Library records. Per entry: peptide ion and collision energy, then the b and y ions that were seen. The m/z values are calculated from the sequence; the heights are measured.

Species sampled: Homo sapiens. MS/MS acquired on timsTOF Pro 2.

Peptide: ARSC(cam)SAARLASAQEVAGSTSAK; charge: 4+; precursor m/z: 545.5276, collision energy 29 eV
305.182, 497 [y3]
487.253, 355 [b9 2+]
493.262, 426 [y5]
550.283, 345 [y6]
566.288, 837 [b11 2+]
601.807, 725 [b12 2+]
621.320, 999 [y7]
665.836, 953 [b13 2+]
720.389, 781 [y8]
730.357, 720 [b14 2+]
779.891, 507 [b15 2+]
815.410, 659 [b16 2+]
849.431, 456 [y9]
860.416, 350 [b8]

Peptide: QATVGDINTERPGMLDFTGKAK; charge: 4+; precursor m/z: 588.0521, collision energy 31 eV
202.137, 201 [y4 2+]
218.150, 92 [y2]
252.661, 201 [y5 2+]
301.151, 64 [b3]
326.195, 133 [y6 2+]
346.245, 295 [y3]
383.708, 127 [y7 2+]
400.219, 110 [b4]
403.266, 285 [y4]
440.250, 89 [y8 2+]
457.241, 118 [b5]
504.314, 560 [y5]
505.771, 151 [y9 2+]
572.267, 401 [b6]
582.808, 120 [y11 2+]
593.297, 154 [b11 2+]
651.382, 524 [y6]
660.858, 186 [y12 2+]
670.334, 88 [b13 2+]
685.352, 165 [b7]
725.380, 158 [y13 2+]
766.409, 531 [y7]
775.903, 422 [y14 2+]
799.394, 126 [b8]
832.925, 999 [y15 2+]
849.909, 55 [b16 2+]
879.493, 74 [y8]
889.467, 144 [y16 2+]
900.442, 87 [b9]
923.444, 59 [b17 2+]
946.980, 74 [y17 2+]
975.491, 446 [y18 2+]
1010.534, 88 [y9]
1025.025, 145 [y19 2+]
1067.555, 100 [y10]
1164.608, 135 [y11]
1185.586, 107 [b11]
1339.660, 21 [b13]
1698.812, 43 [b16]

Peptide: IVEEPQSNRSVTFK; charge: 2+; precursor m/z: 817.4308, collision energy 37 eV
342.202, 999 [b3]
395.229, 627 [y3]
471.245, 655 [b4]
1140.564, 538 [b10]
1163.617, 351 [y10]
1239.633, 248 [b11]
1292.659, 207 [y11]
1340.680, 648 [b12]
1487.749, 579 [b13]

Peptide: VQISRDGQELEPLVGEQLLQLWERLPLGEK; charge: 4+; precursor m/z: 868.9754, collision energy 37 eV
442.733, 999 [b8 2+]
507.254, 923 [b9 2+]
563.796, 873 [b10 2+]
564.314, 999 [y9 2+]
628.318, 730 [b11 2+]
676.844, 873 [b12 2+]
741.427, 688 [y12 2+]
756.400, 411 [b7]
884.458, 688 [b8]
941.541, 479 [y8]
955.031, 865 [y16 2+]
1004.565, 537 [y17 2+]
1013.501, 76 [b9]
1061.107, 193 [y18 2+]
1109.633, 898 [y19 2+]
1126.585, 596 [b10]
1174.155, 756 [y20 2+]
1230.697, 663 [y21 2+]
1255.628, 495 [b11]

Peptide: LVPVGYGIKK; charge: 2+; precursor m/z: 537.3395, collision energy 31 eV
213.160, 52 [b2]
275.208, 72 [y2]
310.213, 62 [b3]
388.292, 53 [y3]
445.313, 49 [y4]
608.377, 63 [y5]
629.366, 62 [b6]
665.398, 365 [y6]
764.466, 260 [y7]
861.519, 999 [y8]
960.588, 24 [y9]

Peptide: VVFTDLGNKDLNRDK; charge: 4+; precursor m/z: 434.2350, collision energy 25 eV
262.140, 559 [y2]
323.188, 552 [y5 2+]
530.281, 677 [y9 2+]
545.282, 914 [b10 2+]
586.823, 999 [y10 2+]
644.336, 808 [y11 2+]
645.368, 434 [y5]
694.860, 782 [y12 2+]
760.395, 453 [y6]
768.394, 506 [y13 2+]
888.490, 296 [y7]
1002.533, 749 [y8]
1059.554, 414 [y9]

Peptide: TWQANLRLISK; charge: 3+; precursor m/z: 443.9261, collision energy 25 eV
234.145, 474 [y2]
288.134, 62 [b2]
347.229, 243 [y3]
416.193, 174 [b3]
422.274, 293 [y7 2+]
457.793, 518 [y8 2+]
460.313, 231 [y4]
521.822, 999 [y9 2+]
614.862, 219 [y10 2+]
616.414, 212 [y5]
729.498, 165 [y6]
843.541, 129 [y7]
870.458, 141 [b7]
914.578, 241 [y8]
1042.637, 172 [y9]

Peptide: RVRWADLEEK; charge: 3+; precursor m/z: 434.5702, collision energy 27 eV
206.643, 482 [b3 2+]
335.201, 387 [b5 2+]
392.714, 489 [b6 2+]
405.198, 219 [y3]
449.256, 688 [b7 2+]
513.778, 999 [b8 2+]
518.282, 79 [y4]
578.299, 588 [b9 2+]
633.309, 233 [y5]
669.394, 175 [b5]
704.346, 349 [y6]
784.421, 280 [b6]
890.425, 157 [y7]
897.505, 219 [b7]
1026.548, 291 [b8]
1145.595, 222 [y9]

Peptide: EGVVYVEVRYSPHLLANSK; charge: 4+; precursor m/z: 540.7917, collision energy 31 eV
348.188, 681 [y3]
391.730, 378 [y7 2+]
419.225, 631 [y4]
440.256, 561 [y8 2+]
483.772, 422 [y9 2+]
532.309, 626 [y5]
643.354, 611 [y11 2+]
645.393, 626 [y6]
692.888, 661 [y12 2+]
757.410, 641 [y13 2+]
782.452, 467 [y7]
806.944, 999 [y14 2+]
879.505, 512 [y8]
888.476, 591 [y15 2+]
1281.647, 288 [b11]

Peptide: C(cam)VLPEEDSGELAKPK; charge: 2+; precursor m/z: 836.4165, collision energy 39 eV
244.166, 599 [y2]
260.106, 747 [b2]
373.190, 978 [b3]
443.298, 447 [y4]
556.382, 731 [y5]
599.286, 252 [b5]
685.424, 400 [y6]
728.328, 389 [b6]
742.446, 263 [y7]
829.478, 63 [y8]
930.387, 363 [b8]
944.505, 999 [y9]
1073.547, 273 [y10]
1116.451, 562 [b10]
1202.590, 47 [y11]
1229.535, 279 [b11]
1299.643, 541 [y12]
1412.727, 289 [y13]
1428.667, 321 [b13]
1525.720, 116 [b14]

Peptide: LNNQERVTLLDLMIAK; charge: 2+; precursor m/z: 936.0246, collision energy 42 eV
331.234, 602 [y3]
462.274, 999 [y4]
575.359, 717 [y5]
1068.580, 541 [b9]
1181.664, 564 [b10]
1296.691, 183 [b11]